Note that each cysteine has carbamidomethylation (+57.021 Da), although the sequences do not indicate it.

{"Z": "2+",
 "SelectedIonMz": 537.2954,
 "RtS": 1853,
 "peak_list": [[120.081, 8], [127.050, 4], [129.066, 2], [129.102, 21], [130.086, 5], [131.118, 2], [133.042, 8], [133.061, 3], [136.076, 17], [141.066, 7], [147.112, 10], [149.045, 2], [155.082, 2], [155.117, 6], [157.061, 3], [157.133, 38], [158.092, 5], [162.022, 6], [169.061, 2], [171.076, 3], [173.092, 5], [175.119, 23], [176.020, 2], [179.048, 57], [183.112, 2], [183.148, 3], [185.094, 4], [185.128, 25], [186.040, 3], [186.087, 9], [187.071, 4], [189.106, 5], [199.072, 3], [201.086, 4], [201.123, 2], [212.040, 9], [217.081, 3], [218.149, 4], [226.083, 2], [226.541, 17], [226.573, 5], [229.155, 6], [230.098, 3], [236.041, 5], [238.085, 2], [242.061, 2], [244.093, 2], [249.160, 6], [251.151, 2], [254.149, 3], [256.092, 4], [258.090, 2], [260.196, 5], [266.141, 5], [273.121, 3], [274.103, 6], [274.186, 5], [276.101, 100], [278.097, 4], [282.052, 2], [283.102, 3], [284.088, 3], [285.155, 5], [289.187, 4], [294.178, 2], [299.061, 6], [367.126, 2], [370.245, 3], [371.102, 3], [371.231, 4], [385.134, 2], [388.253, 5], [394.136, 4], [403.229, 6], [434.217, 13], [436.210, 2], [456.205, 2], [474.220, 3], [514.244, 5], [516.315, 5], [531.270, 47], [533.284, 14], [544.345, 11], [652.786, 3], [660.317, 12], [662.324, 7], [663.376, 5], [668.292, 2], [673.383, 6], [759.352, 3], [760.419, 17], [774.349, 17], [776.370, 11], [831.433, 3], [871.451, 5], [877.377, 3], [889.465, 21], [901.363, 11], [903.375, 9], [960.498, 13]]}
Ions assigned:
y(1) +K 147.112
y(2) +I 260.196
y(3) +Q 388.253
y(5) +GV 544.345
y(6) +E 673.383
y(7) +S 760.419
y(8) +E 889.465
y(9) +A 960.498
b(2) +LA 185.128
y(1)-H2O 129.102
y(1)-NH3 130.086
y(3)-H2O 370.245
y(3)-NH3 371.231
y(8)-H2O 871.451
a(2) 157.133
int(SEG-H2O) 256.092
int(SEG) 274.103
int(GVQ) 285.155
First choice: LAESEGVQIK, 0.99
Modified residues: none
Molecular formula: C46H80N12O17
Monoisotopic mass: 1072.5764 Da
Error: -0.2 ppm
Matched intensity: 25%
Cleavages seen: 8 of 9
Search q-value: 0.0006
Source protein: Translation initiation factor IF-2 (infB, A0ABX5QTG2)
Position in protein: 541-550
Taxon: Fervidobacterium changbaicum
Observed mass: 1072.576 Da
Order taken from the database: G6-V7

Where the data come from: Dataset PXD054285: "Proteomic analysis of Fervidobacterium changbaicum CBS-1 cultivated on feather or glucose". The sample material stems from Fervidobacterium changbaicum. The sample: strain: CBS-1; genome: CP026721. Proteolysis was carried out with trypsin. Instrument of acquisition: Orbitrap Exploris 480.